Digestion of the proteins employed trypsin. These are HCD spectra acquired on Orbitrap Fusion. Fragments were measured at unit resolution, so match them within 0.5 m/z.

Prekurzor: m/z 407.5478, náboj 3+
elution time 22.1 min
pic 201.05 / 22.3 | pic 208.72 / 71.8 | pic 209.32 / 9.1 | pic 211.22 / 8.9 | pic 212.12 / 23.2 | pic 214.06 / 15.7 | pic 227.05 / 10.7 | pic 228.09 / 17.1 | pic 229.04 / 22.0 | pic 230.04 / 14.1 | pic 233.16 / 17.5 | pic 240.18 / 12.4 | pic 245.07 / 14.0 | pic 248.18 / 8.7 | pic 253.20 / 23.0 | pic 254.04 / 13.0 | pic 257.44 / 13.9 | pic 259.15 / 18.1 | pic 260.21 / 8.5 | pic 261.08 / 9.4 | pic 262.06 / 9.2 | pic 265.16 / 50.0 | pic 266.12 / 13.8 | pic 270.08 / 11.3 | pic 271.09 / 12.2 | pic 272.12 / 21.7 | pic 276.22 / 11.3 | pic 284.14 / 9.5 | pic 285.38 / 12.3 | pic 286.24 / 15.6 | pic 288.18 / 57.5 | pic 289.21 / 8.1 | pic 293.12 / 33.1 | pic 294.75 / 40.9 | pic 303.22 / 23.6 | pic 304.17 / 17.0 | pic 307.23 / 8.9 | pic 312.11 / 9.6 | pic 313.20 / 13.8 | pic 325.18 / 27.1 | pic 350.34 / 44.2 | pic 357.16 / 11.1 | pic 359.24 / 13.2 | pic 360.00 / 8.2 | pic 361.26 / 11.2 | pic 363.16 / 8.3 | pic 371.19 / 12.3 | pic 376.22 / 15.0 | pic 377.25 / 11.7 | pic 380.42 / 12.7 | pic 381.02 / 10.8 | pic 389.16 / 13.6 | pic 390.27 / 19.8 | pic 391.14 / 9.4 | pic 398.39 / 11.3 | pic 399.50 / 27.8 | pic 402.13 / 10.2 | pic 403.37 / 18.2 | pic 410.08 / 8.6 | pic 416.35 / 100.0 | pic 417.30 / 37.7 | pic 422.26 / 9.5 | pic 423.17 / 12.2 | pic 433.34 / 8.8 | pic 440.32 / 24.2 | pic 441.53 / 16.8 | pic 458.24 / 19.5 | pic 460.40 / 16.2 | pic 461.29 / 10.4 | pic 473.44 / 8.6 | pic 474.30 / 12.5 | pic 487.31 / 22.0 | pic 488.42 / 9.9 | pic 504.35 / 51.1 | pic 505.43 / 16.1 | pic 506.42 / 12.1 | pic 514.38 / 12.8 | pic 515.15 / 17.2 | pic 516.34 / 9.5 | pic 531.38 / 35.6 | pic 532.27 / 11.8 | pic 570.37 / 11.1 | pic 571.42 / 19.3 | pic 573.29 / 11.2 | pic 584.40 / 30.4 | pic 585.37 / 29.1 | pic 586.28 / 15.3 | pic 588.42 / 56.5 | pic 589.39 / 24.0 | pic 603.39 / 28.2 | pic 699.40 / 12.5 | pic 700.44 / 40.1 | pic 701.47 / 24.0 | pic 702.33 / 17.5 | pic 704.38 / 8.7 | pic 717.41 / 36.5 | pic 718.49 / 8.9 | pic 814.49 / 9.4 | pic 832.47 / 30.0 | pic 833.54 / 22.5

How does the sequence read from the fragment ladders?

Precursor: m/z 407.5478; charge: 3+; neutral mass: 1219.622 Da.

Stepping through the y ions from the C-terminus, beginning from water plus a proton (19.018):
y2 303.22: +284.20 = possibly F + H, or H + M(+15.99), or K/Q + R
y3 416.35: +113.13 = L/I
y4 531.38: +115.03 = D
y5 588.42: +57.04 = G
y6 717.41: +128.99 = E
y7 832.47: +115.06 = D
Delta (MH+ - last y): 388.16 = an open gap

Take a proton (1.007) as the start and read the b series from the N-terminus:
b2 276.22: +275.21 = possibly F + K/Q, or K/Q + M(+15.99)
b4 504.35: +228.13 = possibly D + L/I, or E + V, or M + P, or N + N

Given the precursor mass, the b ion at 276.22 and the y ion at 832.47 break bonds that are 112.95 apart: L/I

That gives {275.21}LDEGDL{284.20}; these steps do not settle the rest. Leu and Ile weigh the same, so both are written L.

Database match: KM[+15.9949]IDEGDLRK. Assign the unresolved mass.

- KM[+15.9949]: calculated 275.130, observed 275.21
- RK: calculated 284.196, observed 284.20
Calculated mass 1219.623 Da; observed 1219.622 Da.

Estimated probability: 99%
What each peak is: y2 +RK = 303.22, y3 +L = 416.35, y3^2+ = 208.72, y4 +D = 531.38, y5 +G = 588.42, y5^2+ = 294.75, y6 +E = 717.41, y7 +D = 832.47, y8^2+ +I = 473.44, b2 +KM[+15.9949] = 276.22, b4 +ID = 504.35, b7^2+ +EGD = 403.37, y4-17 = 514.38, b2-17 = 259.15, b4-17 = 487.31, a2 = 248.18, a3 = 361.26, y3 isotope = 417.30, b4 isotope = 505.43, y4 isotope = 532.27, y5 isotope = 589.39, y6 isotope = 718.49